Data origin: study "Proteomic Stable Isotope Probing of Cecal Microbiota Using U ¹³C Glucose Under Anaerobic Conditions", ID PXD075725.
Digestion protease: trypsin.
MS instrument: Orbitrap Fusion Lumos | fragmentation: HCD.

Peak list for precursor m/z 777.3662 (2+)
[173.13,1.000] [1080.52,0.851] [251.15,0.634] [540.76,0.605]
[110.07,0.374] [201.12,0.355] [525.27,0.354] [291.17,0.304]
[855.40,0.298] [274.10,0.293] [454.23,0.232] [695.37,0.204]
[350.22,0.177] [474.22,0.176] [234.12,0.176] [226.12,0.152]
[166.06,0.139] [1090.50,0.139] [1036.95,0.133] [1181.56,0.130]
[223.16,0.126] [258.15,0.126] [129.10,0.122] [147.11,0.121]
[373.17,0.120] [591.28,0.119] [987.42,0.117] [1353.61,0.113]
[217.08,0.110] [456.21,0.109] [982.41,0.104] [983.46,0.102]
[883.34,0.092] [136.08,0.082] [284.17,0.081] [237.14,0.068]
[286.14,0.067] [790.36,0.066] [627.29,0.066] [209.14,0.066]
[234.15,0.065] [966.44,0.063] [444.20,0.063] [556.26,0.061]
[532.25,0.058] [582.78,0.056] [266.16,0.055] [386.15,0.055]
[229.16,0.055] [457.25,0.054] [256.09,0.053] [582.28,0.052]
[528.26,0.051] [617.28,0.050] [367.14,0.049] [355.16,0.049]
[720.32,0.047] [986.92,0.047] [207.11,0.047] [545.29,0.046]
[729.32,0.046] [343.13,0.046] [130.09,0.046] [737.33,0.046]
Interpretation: SLGDTPQC(+57.02)GIAYGSK
Confidence: 0.99
Modified residues: carbamidomethylation on C8
Chemical formula: C65H104N18O24S
Monoisotopic mass: 1552.7192 Da
Matched intensity: 68%
Stretches of unproven order: S1-L2, G9-I10
Interpreted peaks: y1 (147.11), y2 (234.15), y3 (291.17), y4 (454.23), y5 (525.27), y7 (695.37), y8 (855.40), y9 (983.46), y10 (1080.52), y10++ (540.76), y11 (1181.56), y11++ (591.28), y13 (1353.61), b2 (201.12), b3 (258.15), b4 (373.17), b5 (474.22), y1-H2O (129.10), y1-NH3 (130.09), y9-NH3 (966.44), y10-NH3++ (532.25), y11-H2O++ (582.28), b4-H2O (355.16), b5-H2O (456.21), a2 (173.13), DT internal (217.08), PQ internal (226.12), GDT-H2O internal (256.09), GDT internal (274.10), LGD internal (286.14), PQC(+57.02) internal (386.15), PQC(+57.02)GI internal (556.26), PQC(+57.02)GIA internal (627.29), Imm-Y (136.08), y11-H2O++ iso1 (582.78)